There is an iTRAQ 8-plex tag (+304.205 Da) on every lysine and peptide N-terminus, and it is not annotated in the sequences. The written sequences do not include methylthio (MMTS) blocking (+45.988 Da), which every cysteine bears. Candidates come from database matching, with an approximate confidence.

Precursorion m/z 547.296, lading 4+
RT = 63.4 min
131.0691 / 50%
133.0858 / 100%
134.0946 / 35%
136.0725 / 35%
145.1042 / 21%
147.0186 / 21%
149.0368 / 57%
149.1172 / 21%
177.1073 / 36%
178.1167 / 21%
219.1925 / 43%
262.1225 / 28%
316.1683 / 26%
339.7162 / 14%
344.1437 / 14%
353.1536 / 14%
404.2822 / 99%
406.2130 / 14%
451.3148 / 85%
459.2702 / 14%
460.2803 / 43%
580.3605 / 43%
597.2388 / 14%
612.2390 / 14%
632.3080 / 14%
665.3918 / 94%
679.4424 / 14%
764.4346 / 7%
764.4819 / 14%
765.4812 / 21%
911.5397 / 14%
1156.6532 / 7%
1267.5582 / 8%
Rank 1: VFNVFCLYGNVEK (0.99)
Modified residues: only the fixed ones
Molecular formula: C87[13C]14H156N22[15N]2O25S2
Matched intensity: 33%
Backbone bonds with an ion: 6 of 12
Protein's organism: Homo sapiens
Fragment assignments:
- 451.3148: y1
- 580.3605: y2
- 679.4424: y3
- 404.2822: b1
- 665.3918: b3
- 911.5397: b5

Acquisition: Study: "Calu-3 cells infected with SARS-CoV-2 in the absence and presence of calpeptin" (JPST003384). The sample derives from Homo sapiens. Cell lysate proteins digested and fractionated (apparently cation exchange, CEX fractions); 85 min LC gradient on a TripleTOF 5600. The sample: strain: Calu-3; material: cells. Digestion was done with trypsin. For these measurements the instrument was TripleTOF 5600.